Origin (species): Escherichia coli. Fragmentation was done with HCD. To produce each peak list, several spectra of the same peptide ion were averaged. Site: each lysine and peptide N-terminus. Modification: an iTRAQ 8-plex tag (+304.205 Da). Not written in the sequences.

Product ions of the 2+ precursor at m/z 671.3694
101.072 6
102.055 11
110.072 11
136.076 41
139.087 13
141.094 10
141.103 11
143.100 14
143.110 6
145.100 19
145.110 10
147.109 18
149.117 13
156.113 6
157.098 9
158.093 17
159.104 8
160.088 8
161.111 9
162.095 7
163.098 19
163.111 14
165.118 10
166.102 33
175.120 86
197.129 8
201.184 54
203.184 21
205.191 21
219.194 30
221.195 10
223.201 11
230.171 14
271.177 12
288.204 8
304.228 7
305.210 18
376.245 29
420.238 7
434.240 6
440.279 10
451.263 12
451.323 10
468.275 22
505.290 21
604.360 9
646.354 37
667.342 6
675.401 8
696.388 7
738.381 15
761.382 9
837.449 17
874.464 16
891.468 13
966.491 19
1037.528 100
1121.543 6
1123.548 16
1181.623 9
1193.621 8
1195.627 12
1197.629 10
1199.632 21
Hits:
#1 AEVASEYLR	99%
Mods: only the fixed ones
Elemental formula: C52[13C]7H96N15[15N]O19
Calculated mass: 1340.7243 Da
Bond coverage: 7 of 8
Protein match: Single-stranded DNA-binding protein (ssb, P0AGE0)
Location: 65-73
Species: Escherichia coli
Residues the ladder does not order: S5-E6
Labelled peaks:
- 102.055: Imm-E
- 136.076: Imm-Y
- 158.093: y1-NH3
- 175.120: y1
- 271.177: y2-NH3
- 288.204: y2
- 305.210: tag ion
- 376.245: b1
- 434.240: y3-NH3
- 451.263: y3
- 505.290: b2
- 604.360: b3
- 667.342: y5
- 675.401: b4
- 738.381: y6
- 837.449: y7
- 891.468: b6
- 966.491: y8